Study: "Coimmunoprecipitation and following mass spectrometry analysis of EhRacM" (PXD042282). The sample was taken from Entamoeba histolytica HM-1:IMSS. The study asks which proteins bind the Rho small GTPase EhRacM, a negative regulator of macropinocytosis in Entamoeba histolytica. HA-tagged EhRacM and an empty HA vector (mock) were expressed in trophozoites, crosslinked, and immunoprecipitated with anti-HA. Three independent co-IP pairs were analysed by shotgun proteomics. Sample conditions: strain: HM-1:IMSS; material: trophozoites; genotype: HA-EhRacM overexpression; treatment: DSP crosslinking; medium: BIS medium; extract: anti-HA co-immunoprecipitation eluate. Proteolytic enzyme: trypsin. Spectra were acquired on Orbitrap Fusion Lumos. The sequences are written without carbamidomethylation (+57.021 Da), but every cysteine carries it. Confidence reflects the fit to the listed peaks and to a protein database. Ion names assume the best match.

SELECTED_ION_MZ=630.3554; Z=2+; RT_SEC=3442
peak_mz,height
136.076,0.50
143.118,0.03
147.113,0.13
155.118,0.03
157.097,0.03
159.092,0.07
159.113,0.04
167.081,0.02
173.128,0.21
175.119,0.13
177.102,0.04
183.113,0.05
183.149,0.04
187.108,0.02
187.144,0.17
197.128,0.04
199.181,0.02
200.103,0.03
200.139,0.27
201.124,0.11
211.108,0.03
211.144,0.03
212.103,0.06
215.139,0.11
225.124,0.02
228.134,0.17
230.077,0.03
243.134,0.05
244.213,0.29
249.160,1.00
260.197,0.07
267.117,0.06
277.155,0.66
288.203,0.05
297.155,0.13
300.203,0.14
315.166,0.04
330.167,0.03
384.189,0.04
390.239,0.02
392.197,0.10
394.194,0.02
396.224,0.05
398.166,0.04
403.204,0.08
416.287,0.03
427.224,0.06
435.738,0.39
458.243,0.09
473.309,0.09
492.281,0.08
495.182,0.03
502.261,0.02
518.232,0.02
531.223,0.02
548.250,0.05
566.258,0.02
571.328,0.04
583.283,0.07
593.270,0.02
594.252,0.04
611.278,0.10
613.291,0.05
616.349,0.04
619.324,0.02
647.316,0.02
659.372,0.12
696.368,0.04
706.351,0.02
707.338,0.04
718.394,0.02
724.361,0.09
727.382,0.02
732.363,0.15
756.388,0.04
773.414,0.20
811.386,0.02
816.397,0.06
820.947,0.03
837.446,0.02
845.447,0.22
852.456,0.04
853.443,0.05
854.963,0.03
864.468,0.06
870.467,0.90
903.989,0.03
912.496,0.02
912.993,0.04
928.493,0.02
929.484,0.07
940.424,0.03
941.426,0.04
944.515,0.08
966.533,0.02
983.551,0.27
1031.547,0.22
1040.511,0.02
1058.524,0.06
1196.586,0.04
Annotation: y1 +K 147.113, y2 +I 260.197, y4 +GV 416.287, y5 +G 473.309, y7 +GE 659.372, y8 +N 773.414, y9 +P 870.467, y9++ 435.738, y10 +L 983.551, y10++ 492.281, b2 +YI 277.155, b3 +L 390.239, y8-NH3 756.388, y9-H2O 852.456, y9-NH3 853.443, y9-NH3++ 427.224, y10-NH3 966.533, a2 249.160, internal GV 157.097, internal LP-CO 183.149, internal LP 211.144, internal PN 212.103, internal PNGE 398.166, Imm-Y 136.076
Candidate: YILPNGEGGVIK (prob. 99%)
Elemental formula: C58H94N14O17
Monoisotopic mass: 1258.6921 Da
Precursor mass error: +3.3 ppm
Matched intensity: 50%
Bonds covered: 8 of 11
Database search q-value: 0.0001
From protein: Coatomer alpha subunit, putative (EHI_088090, A0A8U0WPY0)
Protein positions: 531-542
Taxon: Entamoeba histolytica
Order not shown by the fragments: Y1-I2, G6-E7, G9-V10